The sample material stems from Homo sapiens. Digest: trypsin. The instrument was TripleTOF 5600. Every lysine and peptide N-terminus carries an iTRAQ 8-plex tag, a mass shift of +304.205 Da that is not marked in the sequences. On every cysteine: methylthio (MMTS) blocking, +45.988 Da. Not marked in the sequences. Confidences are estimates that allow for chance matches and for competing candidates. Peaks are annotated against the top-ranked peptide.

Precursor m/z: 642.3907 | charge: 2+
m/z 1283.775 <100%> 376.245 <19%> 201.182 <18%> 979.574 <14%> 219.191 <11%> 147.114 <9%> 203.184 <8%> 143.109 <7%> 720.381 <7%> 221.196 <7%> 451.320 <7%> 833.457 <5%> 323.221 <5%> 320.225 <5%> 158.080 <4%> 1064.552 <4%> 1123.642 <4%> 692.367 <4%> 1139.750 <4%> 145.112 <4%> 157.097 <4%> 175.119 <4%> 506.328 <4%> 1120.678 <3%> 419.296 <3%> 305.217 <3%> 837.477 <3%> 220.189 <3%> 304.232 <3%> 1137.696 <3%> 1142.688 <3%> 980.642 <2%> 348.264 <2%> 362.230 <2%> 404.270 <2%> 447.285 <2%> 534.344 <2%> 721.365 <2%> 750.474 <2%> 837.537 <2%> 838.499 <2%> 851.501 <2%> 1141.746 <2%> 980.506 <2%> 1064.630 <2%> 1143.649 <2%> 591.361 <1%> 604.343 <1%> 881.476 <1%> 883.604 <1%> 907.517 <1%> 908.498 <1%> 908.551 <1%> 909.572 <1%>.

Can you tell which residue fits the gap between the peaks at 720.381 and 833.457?
Peak-to-peak difference 113.076; matches leucine or isoleucine (L/I), residue mass 113.084.

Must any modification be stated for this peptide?
The answer is no.

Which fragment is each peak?
* 376.25 = b1
* 419.30 = a2
* 447.29 = b2
* 451.32 = y1
* 506.33 = a3
* 720.38 = b5
* 750.47 = y4
* 833.46 = b6
* 908.55 = y6
* 1283.78 = p

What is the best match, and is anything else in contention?
AASGEIK, 95%

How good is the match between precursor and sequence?
Calculated m/z 642.3926 implies an error of -2.9 ppm.

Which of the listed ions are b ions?
b1, b2, b5 and b6.

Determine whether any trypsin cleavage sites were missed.
No, none.

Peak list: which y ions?
y1, y4 and y6.